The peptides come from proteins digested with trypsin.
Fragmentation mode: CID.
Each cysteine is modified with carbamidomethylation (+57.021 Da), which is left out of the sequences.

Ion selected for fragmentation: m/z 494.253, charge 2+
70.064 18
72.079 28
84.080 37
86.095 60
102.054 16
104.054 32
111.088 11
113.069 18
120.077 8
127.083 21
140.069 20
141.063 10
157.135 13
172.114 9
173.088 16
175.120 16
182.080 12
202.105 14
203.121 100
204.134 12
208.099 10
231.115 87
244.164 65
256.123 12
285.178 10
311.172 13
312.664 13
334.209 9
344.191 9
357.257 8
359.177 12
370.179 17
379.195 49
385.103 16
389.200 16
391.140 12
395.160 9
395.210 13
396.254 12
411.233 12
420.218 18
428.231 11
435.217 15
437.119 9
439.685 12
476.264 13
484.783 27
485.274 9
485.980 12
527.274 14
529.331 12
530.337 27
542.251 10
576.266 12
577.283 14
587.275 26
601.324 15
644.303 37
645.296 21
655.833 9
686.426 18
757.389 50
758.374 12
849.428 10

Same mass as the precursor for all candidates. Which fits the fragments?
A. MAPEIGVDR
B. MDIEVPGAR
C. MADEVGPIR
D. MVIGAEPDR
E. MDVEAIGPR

Select D (MVIGAEPDR).

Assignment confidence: almost certain
Annotation:
m/z 175.120: y1
m/z 587.275: y5
m/z 644.303: y6
m/z 757.389: y7
m/z 379.195: y7²⁺
m/z 231.115: b2
m/z 370.179: y3-NH3
m/z 420.218: y8-NH3²⁺
m/z 203.121: a2
m/z 70.064: imm(P)
m/z 72.079: imm(V)
m/z 86.095: imm(L/I)
m/z 102.054: imm(E)
m/z 104.054: imm(M)